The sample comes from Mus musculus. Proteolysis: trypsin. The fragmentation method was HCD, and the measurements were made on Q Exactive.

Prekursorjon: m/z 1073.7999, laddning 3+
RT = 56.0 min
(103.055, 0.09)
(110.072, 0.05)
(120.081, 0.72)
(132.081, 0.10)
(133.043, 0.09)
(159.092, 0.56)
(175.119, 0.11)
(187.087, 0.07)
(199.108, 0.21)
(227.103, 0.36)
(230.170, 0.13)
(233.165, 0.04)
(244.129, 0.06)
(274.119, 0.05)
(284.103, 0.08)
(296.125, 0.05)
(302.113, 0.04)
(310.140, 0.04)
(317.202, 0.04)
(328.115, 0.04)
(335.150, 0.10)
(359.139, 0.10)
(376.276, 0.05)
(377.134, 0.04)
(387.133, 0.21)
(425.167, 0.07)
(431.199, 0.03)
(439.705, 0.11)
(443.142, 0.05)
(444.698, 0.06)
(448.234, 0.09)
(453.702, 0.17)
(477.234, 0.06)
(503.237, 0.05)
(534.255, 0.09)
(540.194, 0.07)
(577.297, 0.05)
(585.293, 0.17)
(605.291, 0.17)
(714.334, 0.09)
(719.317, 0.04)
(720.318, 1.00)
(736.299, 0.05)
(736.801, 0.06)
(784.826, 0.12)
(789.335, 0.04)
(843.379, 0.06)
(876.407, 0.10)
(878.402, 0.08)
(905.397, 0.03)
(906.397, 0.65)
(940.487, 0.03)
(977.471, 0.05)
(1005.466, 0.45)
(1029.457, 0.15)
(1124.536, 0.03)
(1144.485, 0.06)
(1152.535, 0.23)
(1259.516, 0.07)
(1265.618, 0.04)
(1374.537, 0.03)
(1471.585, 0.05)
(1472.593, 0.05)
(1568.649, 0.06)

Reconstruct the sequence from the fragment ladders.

The precursor ion at m/z 1073.7999 carries charge 3+, so its neutral mass is 3218.378 Da.

Reading from the C-terminal end, the y series starts at water plus a proton (19.018):
y1 175.119: +156.101 = R
y2 335.150: +160.031 = C(+57.02)
y3 448.234: +113.084 = L/I
y4 585.293: +137.059 = H
y5 714.334: +129.041 = E
y6 843.379: +129.045 = E
y7 1029.457: +186.078 = W
y8 1144.485: +115.028 = D
y9 1259.516: +115.031 = D
y10 1374.537: +115.021 = D
y11 1471.585: +97.048 = P
y12 1568.649: +97.064 = P
From the final y ion to the whole peptide (MH+): 1650.74 = a gap (residues unknown)

In the b series, reading runs from the N-terminus and begins at a proton (1.007):
b1 317.202: +316.195 = S with the terminal +229.16
b2 477.234: +160.032 = C(+57.02)
b3 534.255: +57.021 = G
b4 605.291: +71.036 = A
b5 720.318: +115.027 = D
b6 906.397: +186.079 = W
b7 1005.466: +99.069 = V
b8 1152.535: +147.069 = F
b9 1265.618: +113.083 = L/I

Joining the ladders at b 1265.618 and y 1568.649: 386.13 = a gap (residues unknown)

These steps get as far as (+229.16)-SC(+57.02)GADWVFL<gap 386.13>PPDDDWEEHLC(+57.02)R, leaving the gaps open. L stands for leucine or isoleucine, which have the same mass.

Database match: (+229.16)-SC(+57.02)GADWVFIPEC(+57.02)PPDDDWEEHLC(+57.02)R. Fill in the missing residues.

386.13 Da is PEC(+57.02), whose residues add up to 386.126.
Whole peptide: calculated 3218.373 Da, measured 3218.378.

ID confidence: 0.99
Peaks accounted for: 175.119 = y1 +R, 335.150 = y2 +C(+57.02), 448.234 = y3 +L, 585.293 = y4 +H, 714.334 = y5 +E, 843.379 = y6 +E, 1029.457 = y7 +W, 1144.485 = y8 +D, 1259.516 = y9 +D, 1374.537 = y10 +D, 1471.585 = y11 +P, 736.299 = y11++, 1568.649 = y12 +P, 784.826 = y12++, 317.202 = b1 +(+229.16)-S, 477.234 = b2 +C(+57.02), 534.255 = b3 +G, 605.291 = b4 +A, 720.318 = b5 +D, 906.397 = b6 +W, 1005.466 = b7 +V, 1152.535 = b8 +F, 1265.618 = b9 +I, 577.297 = a4, 878.402 = a6, 977.471 = a7, 1124.536 = a8, 199.108 = PE-CO internal, 227.103 = PE internal, 274.119 = DW-CO internal, 302.113 = DW internal, 310.140 = PPD internal, 328.115 = PDD internal, 387.133 = PEC(+57.02) internal, 425.167 = PPDD internal, 443.142 = PDDD internal, 540.194 = PPDDD internal, 110.072 = immonium H, 120.081 = immonium F, 133.043 = immonium C(cam), 159.092 = immonium W, 230.170 = tag ion, 736.801 = y11++ M+1, 1472.593 = y11 M+1